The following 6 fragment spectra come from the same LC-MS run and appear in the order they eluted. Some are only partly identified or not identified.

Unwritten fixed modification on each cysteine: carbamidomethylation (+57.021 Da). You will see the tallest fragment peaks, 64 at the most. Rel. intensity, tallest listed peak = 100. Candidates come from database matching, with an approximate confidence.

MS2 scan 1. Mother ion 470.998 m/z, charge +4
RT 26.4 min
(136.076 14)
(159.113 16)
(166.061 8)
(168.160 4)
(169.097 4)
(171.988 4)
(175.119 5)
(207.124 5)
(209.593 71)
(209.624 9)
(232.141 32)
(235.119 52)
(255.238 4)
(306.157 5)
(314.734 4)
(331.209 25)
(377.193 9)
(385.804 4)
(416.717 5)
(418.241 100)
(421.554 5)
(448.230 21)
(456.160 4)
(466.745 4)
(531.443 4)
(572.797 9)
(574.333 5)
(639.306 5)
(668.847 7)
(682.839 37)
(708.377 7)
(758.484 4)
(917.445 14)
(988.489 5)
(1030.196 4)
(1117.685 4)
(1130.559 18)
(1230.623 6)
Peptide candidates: {"PHAAAPGTIRGDYGVSVGR": 0.99}
Modified residues: none | Formula: C81H129N27O25 | Calculated mass: 1879.9653 Da | Bonds covered: 12 of 18 | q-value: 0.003 | Neutral mass: 1879.963 Da
Ion assignments: y4 = 418.241, b2 = 235.119, b14^2 = 682.839, y2 = 232.141, y3 = 331.209, b5 = 448.230, Imm-Y = 136.076, b4 = 377.193, b12^2 = 572.797, y4^2 = 209.624, y13^2 = 668.847, y14-18^2 = 708.377, b3 = 306.157, y6 = 574.333, y1 = 175.119, a2 = 207.124, int(AP) = 169.097, p-17^4 = 466.745

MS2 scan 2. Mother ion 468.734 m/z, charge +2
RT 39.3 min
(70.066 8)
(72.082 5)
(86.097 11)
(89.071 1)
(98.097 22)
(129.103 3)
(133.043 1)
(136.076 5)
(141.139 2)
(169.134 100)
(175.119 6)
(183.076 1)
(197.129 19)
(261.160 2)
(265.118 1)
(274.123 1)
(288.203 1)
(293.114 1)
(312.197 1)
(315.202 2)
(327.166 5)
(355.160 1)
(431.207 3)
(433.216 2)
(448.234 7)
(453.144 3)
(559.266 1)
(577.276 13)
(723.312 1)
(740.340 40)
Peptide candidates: {"(+26)-AVYECLR": 0.75, "none of these": 0.25}
Neutral mass: 935.453 Da
Ion assignments: a2 = 169.134, y5 = 740.340, b2 = 197.129, y4 = 577.276, Imm-L/I = 86.097, a1 = 70.066, y3 = 448.234, y1 = 175.119, Imm-V = 72.082, Imm-Y = 136.076, int(YEC) = 453.144, y3-17 = 431.207, y5-17 = 723.312, y2 = 288.203, int(YE) = 293.114, int(YE-28) = 265.118, y4-18 = 559.266, Imm-C(cam) = 133.043, int(CL) = 274.123

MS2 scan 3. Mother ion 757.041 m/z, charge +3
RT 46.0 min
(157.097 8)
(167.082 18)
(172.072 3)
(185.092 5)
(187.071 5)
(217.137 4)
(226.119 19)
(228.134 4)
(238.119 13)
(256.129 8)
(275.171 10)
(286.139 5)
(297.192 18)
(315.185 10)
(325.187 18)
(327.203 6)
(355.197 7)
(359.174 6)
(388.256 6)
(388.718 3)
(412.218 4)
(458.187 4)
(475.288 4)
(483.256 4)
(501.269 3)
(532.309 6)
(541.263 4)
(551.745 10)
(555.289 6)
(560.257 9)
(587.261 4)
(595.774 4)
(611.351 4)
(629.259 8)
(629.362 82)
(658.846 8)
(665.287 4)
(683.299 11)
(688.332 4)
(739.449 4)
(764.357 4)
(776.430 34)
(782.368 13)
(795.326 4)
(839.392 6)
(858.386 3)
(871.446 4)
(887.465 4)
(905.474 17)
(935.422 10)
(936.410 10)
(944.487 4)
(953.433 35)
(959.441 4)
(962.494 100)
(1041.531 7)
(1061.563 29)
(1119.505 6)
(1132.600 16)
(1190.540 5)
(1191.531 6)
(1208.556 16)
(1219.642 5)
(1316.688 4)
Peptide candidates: {"GPAVN(deam)N(deam)QVGNPSAVGEFPGSLGAK": 0.65, "GPAVNN(deam)Q(deam)VGNPSAVGEFPGSLGAK": 0.20, "GPAVN(deam)NQ(deam)VGNPSAVGEFPGSLGAK": 0.15}
Same sequence; the site is what is uncertain.
Neutral mass: 2268.101 Da
Ion assignments (top candidate): y10 = 962.494, y7 = 629.362, b10 = 953.433, y8 = 776.430, y11 = 1061.563, b3 = 226.119, int(PS-18) = 167.082, b4 = 325.187, a4 = 297.192, y9 = 905.474, y12 = 1132.600, b13 = 1208.556, b8 = 782.368, int(PSA-18) = 238.119, b7 = 683.299, b10-17 = 936.410, y7^2 = 315.185, b10-18 = 935.422, y3 = 275.171, int(PSA) = 256.129, int(VG) = 157.097, y14^2 = 658.846, int(PSAV) = 355.197, y4 = 388.256, b12-18 = 1119.505, b13-17 = 1191.531, y6 = 532.309, b9 = 839.392, int(AVN(deam)) = 286.139, int(GE) = 187.071, y13 = 1219.642, int(PS) = 185.092, b13-18 = 1190.540, y14 = 1316.688, y7-18 = 611.351, int(PGSLGA) = 483.256, y5 = 475.288, y10-18 = 944.487, int(PSAVGE) = 541.263, b8-18 = 764.357, int(PSAVG) = 412.218, b7-18 = 665.287, int(QV) = 228.134, int(VN(deam)N(deam)Q) = 458.187, y9-18 = 887.465, int(GN) = 172.072, y8^2 = 388.718

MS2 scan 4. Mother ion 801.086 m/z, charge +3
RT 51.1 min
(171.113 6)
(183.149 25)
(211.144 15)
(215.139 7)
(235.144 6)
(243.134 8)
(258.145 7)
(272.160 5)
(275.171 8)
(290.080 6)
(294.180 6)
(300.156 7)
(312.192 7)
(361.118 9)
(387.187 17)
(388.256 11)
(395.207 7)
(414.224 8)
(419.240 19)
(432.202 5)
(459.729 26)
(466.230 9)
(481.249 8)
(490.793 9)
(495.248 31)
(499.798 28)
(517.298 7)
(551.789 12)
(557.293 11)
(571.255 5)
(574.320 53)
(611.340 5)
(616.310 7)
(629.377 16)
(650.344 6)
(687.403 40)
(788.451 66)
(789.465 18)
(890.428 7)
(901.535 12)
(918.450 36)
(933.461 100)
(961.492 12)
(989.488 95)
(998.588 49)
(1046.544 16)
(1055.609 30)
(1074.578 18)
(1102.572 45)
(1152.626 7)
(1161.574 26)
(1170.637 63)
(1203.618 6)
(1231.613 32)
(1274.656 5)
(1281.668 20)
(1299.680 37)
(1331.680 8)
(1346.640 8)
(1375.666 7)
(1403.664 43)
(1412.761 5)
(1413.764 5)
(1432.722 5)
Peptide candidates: {"VYRPICEALEN(deam)GPLTLGELQK": 0.99}
Modified residues: deamidation on N11 | Formula: C106H173N27O34S | Calculated mass: 2400.2359 Da | Bonds covered: 16 of 20 | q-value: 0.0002 | Neutral mass: 2400.236 Da
Ion assignments: b8 = 989.488, y7 = 788.451, y11 = 1170.637, y5 = 574.320, y9 = 998.588, b9 = 1102.572, b12 = 1403.664, y6 = 687.403, y12 = 1299.680, b7 = 918.450, b10 = 1231.613, b8^2 = 495.248, y10 = 1055.609, y9^2 = 499.798, b7^2 = 459.729, int(PI-28) = 183.149, y12-18 = 1281.668, b3 = 419.240, a9 = 1074.578, b5 = 629.377, int(PI) = 211.144, b9^2 = 551.789, y8 = 901.535, a8 = 961.492, y3 = 388.256, y5-17 = 557.293, y9-18^2 = 490.793, int(CEA) = 361.118, y2 = 275.171, b11 = 1346.640, int(LE) = 243.134, a12 = 1375.666, y2-17 = 258.145, y4 = 517.298, b6^2 = 395.207, b10^2 = 616.310, y11-18 = 1152.626, int(LT) = 215.139, int(PLT) = 312.192, int(LGE) = 300.156, a10 = 1203.618, int(PLT-18) = 294.180, int(CE) = 290.080, y12^2 = 650.344, int(LG) = 171.113, a2 = 235.144, int(PLTLGE) = 611.340, y13 13C = 1413.764, int(PICEA) = 571.255, y13 = 1412.761, int(TLG) = 272.160

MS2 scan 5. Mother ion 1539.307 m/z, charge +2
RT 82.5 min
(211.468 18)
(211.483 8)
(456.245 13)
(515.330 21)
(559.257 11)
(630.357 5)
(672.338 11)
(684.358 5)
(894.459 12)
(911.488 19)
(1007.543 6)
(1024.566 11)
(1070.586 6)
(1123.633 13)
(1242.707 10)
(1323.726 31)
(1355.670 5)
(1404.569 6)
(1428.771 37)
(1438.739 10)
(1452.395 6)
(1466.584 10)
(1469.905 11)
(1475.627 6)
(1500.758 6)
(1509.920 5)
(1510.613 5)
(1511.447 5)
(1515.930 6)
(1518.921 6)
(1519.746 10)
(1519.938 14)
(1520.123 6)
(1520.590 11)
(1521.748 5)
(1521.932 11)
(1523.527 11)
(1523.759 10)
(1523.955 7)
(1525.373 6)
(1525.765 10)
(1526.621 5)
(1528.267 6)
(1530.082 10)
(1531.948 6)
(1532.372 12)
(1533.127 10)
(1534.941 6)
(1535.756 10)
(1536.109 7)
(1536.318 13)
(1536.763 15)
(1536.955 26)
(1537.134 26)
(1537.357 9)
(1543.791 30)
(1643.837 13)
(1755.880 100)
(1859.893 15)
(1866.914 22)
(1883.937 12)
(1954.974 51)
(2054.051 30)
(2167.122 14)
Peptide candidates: {"ALGVDIDNLLVAQPDN(deam)GESALEIVDQLVR": 0.90}
Modified residues: deamidation on N16 | Formula: C133H221N35O48 | Calculated mass: 3076.5928 Da | Bonds covered: 12 of 28 | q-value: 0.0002 | Neutral mass: 3076.599 Da
Ion assignments: y16 = 1755.880, y18 = 1954.974, y13 = 1428.771, y19 = 2054.051, y14 = 1543.791, y17-17 = 1866.914, y4 = 515.330, b9 = 911.488, y20 = 2167.122, b11 = 1123.633, b5 = 456.245, y17 = 1883.937, b9-17 = 894.459, b10 = 1024.566, y11 = 1242.707, y27-17^2 = 1438.739, b10-17 = 1007.543, b7 = 684.358, y5 = 630.357

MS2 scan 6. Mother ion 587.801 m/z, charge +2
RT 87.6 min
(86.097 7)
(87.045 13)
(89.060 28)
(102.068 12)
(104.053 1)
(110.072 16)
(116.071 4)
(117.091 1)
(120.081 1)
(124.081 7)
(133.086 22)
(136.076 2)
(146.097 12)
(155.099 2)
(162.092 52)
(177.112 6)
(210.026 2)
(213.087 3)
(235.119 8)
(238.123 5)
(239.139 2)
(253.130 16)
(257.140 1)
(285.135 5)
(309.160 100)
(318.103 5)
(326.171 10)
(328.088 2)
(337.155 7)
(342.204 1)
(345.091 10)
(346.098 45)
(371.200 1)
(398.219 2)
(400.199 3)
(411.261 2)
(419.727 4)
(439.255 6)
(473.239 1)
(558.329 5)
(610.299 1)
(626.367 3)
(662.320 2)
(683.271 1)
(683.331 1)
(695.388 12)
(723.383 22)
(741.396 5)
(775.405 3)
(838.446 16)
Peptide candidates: {"(+26)-FYPDLLFHP": 0.85, "none of these": 0.15}
Modified residues: an acetaldehyde adduct on the N-terminus | Calculated mass: 1173.5859 Da | Bonds covered: 7 of 8 | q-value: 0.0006 | Neutral mass: 1173.587 Da
Ion assignments: a2 = 309.160, y6-18 = 723.383, Imm-H = 110.072, y7 = 838.446, y2 = 253.130, a1 = 146.097, int(PDL) = 326.171, y2-18 = 235.119, Imm-L/I = 86.097, b2 = 337.155, int(PDLL) = 439.255, y6 = 741.396, int(FH) = 285.135, y1 = 116.071, y7^2 = 419.727, int(PD) = 213.087, y3 = 400.199, y5 = 626.367, b6 = 775.405, Imm-Y = 136.076, int(LFH) = 398.219, b5 = 662.320, int(DLL) = 342.204, int(FH-28) = 257.140, Imm-F = 120.081, y6^2 = 371.200

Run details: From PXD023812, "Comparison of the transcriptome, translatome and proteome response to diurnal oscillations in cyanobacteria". The sample is from Synechocystis sp. PCC 6803 substr. GT-I. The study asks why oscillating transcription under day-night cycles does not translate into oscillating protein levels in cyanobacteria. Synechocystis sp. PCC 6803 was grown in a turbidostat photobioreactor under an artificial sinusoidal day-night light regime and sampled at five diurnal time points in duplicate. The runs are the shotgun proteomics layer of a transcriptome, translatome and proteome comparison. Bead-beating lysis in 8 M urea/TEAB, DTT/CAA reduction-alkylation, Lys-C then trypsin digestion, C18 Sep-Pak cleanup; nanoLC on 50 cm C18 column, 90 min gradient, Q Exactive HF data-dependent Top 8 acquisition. Sample details: strain: PCC 6803 substrain GT-I; material: cells; medium: BG-11; setting: turbidostat photobioreactor, artificial day-night light regime, 7% CO2. Digested with trypsin. The instrument in this experiment was Q Exactive HF; ions were fragmented by HCD.